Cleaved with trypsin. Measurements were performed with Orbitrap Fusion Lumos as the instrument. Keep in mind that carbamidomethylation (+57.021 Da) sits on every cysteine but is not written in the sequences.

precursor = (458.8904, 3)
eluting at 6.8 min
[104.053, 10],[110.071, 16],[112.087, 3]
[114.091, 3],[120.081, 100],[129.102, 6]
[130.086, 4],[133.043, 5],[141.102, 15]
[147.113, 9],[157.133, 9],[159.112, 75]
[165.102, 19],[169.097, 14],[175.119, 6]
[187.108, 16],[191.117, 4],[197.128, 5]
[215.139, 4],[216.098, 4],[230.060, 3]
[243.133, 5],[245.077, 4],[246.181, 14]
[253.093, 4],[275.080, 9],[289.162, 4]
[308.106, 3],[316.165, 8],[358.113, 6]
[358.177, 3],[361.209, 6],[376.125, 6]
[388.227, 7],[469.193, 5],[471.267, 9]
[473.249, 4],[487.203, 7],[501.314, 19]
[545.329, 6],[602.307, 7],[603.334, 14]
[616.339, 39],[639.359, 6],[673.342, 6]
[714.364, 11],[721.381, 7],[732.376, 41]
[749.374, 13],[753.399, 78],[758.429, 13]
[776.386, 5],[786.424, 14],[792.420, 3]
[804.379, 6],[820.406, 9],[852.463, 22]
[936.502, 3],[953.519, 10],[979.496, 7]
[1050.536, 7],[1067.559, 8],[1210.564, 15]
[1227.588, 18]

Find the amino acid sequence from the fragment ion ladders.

The precursor's neutral mass is 1373.649 Da, given m/z 458.8904 and charge 3+.

Reading from the C-terminal end, the y series starts at water plus a proton (19.018):
y1 175.119: +156.101 = R
y2 289.162: +114.043 = N
y3 388.227: +99.065 = V
y4 501.314: +113.087 = L/I
y5 616.339: +115.025 = D
y6 753.399: +137.060 = H
y7 852.463: +99.064 = V
y8 953.519: +101.056 = T
y9 1067.559: +114.040 = N
y10 1227.588: +160.029 = C(+57.02)
What remains between the final y ion and the whole peptide (MH+)? 147.07 = F

FCNTVHDIVNR is the matched peptide, and its calculated mass is 1373.651 Da. Note that the steps do not separate L from I.

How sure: secure, 99%
What each peak is: immonium F at 120.08 | y6 at 753.40 | y5 at 616.34 | y7 at 852.46 | y4 at 501.31 | y10 at 1227.59 | immonium H at 110.07 | y10-NH3 at 1210.56 | y8 at 953.52 | internal-CN at 275.08 | y9 at 1067.56 | y3 at 388.23 | y9-NH3 at 1050.54 | y1 at 175.12 | internal-CNT at 376.13 | immonium C(cam) at 133.04 | internal-HD at 253.09 | internal-NT at 216.10 | y2 at 289.16 | b2 at 308.11 | immonium R-NH3 at 112.09